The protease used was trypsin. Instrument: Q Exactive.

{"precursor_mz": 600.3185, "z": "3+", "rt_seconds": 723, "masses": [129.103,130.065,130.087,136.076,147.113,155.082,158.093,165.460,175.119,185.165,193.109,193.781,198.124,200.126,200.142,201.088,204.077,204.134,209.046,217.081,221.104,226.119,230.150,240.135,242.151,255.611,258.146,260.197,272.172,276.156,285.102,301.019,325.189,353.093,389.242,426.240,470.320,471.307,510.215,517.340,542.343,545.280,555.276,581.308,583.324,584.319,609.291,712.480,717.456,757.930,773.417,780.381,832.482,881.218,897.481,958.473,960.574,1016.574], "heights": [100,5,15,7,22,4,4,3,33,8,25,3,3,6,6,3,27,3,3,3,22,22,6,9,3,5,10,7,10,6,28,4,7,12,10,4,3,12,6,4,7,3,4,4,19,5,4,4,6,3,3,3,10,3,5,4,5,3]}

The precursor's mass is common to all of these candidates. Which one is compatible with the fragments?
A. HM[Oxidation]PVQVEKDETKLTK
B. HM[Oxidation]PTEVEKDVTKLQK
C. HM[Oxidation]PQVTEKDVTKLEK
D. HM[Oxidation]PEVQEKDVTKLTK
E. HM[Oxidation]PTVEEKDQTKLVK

(C)
Tally of matched b and y ions: 4 for A, 3 for B, 12 for C, 3 for D and 3 for E.

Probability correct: 0.99
Fragment ions:
* 129.10 = y1-18
* 130.09 = y1-17
* 147.11 = y1
* 221.10 = b2-64
* 255.61 = b4^2
* 258.15 = y2-18
* 276.16 = y2
* 285.10 = b2
* 325.19 = internal PQV
* 389.24 = y3
* 426.24 = internal PQVT
* 510.22 = b4
* 517.34 = y4
* 609.29 = b5
* 717.46 = y6
* 757.93 = y13^2
* 832.48 = y7
* 960.57 = y8